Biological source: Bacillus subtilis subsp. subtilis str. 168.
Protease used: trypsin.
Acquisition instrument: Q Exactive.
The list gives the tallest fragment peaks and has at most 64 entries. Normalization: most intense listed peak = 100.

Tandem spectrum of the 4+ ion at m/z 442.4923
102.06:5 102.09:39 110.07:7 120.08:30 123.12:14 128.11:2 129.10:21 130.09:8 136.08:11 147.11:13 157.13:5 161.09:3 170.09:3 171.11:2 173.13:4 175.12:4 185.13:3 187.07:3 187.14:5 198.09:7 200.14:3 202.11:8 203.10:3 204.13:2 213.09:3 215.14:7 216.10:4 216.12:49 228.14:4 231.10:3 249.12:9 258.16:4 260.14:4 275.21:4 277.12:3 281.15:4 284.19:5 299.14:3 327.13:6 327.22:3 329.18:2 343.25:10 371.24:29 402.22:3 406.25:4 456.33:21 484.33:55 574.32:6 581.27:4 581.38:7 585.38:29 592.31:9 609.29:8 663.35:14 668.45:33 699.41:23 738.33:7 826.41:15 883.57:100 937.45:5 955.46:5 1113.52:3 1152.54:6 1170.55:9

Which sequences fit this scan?
RTILIGGTEYAGEMKK
Assignment confidence: 99%

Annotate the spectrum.
102.06: imm(E), 129.10: y1-H2O, 130.09: y1-NH3, 136.08: imm(Y), 147.11: y1, 198.09: internal GGT-H2O, 216.10: internal GGT, 228.14: internal IGG, 258.16: b2, 275.21: y2, 329.18: internal IGGT, 343.25: a3, 371.24: b3, 406.25: y3, 456.33: a4, 484.33: b4, 592.31: y5, 663.35: y6, 826.41: y7, 937.45: y8-H2O, 955.46: y8, 1113.52: y10, 1152.54: y11-H2O, 1170.55: y11

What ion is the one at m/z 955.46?
m/z 955.46 is due to y8, that is, the last 8 residues (EYAGEMKK), charge 1+.

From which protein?
Phosphoenolpyruvate carboxykinase (ATP) (pckA, P54418), residues 183 to 198.

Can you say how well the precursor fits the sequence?
Calculated m/z 442.4922 implies an error of +0.2 ppm.

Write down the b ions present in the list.
b2, b3 and b4.